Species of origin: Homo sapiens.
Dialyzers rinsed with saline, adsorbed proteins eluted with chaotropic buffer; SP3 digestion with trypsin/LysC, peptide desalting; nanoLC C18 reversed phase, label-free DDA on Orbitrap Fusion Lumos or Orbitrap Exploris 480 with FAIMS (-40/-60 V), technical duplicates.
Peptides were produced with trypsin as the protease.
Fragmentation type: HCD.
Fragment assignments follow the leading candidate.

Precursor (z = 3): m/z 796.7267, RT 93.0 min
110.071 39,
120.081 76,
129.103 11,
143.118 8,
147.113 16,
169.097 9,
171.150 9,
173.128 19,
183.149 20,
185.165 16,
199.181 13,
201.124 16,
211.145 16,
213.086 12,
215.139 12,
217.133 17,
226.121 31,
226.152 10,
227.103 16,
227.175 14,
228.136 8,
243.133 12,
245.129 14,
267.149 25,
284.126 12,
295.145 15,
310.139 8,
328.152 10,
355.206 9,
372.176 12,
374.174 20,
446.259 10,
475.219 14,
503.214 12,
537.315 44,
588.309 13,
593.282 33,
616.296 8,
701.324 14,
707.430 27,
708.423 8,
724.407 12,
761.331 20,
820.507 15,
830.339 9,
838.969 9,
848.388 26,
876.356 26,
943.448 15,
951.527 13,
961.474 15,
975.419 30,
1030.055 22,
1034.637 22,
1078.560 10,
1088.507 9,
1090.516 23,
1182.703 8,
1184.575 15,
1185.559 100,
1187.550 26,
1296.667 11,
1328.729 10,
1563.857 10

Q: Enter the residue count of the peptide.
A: A total of 20 residues.

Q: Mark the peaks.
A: y1 = 147.113; y6 = 761.331; y7 = 876.356; y8 = 975.419; y9 = 1088.507; y10 = 1185.559; y10²⁺ = 593.282; b2 = 245.129; b3 = 374.174; b4 = 475.219; b5 = 588.309; b7 = 848.388; b8 = 961.474; b9 = 1090.516; y1-H2O = 129.103; a2 = 217.133; IP-CO internal = 183.149; IP internal = 211.145; TL internal = 215.139; PE internal = 227.103; EI internal = 243.133; PET-H2O internal = 310.139; PET internal = 328.152; EIE internal = 372.176; PETLME internal = 701.324; immonium H = 110.071; immonium F = 120.081

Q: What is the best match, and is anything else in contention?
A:
* FPETLMEIEIPIVDHSTC(cam)Q(deam)K, probability 85%
* something unlisted, probability 15%

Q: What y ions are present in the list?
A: y1, y6, y7, y8, y9 and y10.

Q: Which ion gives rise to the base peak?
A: m/z 1185.559 is due to y10, that is, the last 10 residues (PIVDHSTCQK), charge 1+.

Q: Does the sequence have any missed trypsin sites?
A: No missed sites.